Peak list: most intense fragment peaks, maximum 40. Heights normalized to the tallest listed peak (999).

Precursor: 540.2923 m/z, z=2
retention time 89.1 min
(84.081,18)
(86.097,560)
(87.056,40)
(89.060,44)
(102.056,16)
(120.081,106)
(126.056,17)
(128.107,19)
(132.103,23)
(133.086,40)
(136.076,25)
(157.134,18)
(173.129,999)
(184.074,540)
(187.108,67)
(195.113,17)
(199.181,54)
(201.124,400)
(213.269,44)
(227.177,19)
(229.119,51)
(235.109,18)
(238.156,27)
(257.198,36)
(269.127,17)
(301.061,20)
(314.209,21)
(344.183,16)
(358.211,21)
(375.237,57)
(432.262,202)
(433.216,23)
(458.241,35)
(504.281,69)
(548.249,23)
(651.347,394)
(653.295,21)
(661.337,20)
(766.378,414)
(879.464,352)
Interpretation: SLLDFERSL (99%)
Modified residues: none; Formula: C48H78N12O16; From protein: BLOC-2 complex member HPS3 (HPS3, Q969F9); Protein positions: 171-179; Taxon: Homo sapiens; Neutral mass: 1078.570 Da; Order not shown by the fragments: S1-L2, R7-S8
Annotated peaks:
(84.081,18) "?"
(86.097,560) "Imm-L/I"
(87.056,40) "?"
(89.060,44) "?"
(102.056,16) "Imm-E"
(120.081,106) "Imm-F"
(126.056,17) "?"
(128.107,19) "?"
(132.103,23) "y1"
(133.086,40) "?"
(136.076,25) "?"
(157.134,18) "?"
(173.129,999) "a2"
(184.074,540) "?"
(187.108,67) "?"
(195.113,17) "?"
(199.181,54) "int LL-CO"
(201.124,400) "b2"
(213.269,44) "?"
(227.177,19) "int LL"
(229.119,51) "int LD"
(235.109,18) "?"
(238.156,27) "?"
(257.198,36) "?"
(269.127,17) "?"
(301.061,20) "?"
(314.209,21) "b3"
(344.183,16) "?"
(358.211,21) "y3-NH3"
(375.237,57) "y3"
(432.262,202) "?"
(433.216,23) "?"
(458.241,35) "?"
(504.281,69) "y4"
(548.249,23) "int DFER"
(651.347,394) "y5"
(653.295,21) "?"
(661.337,20) "?"
(766.378,414) "y6"
(879.464,352) "y7"

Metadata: Species: Homo sapiens. Take into account that no protease digestion was applied to these peptides. Instrument used: orbitrap.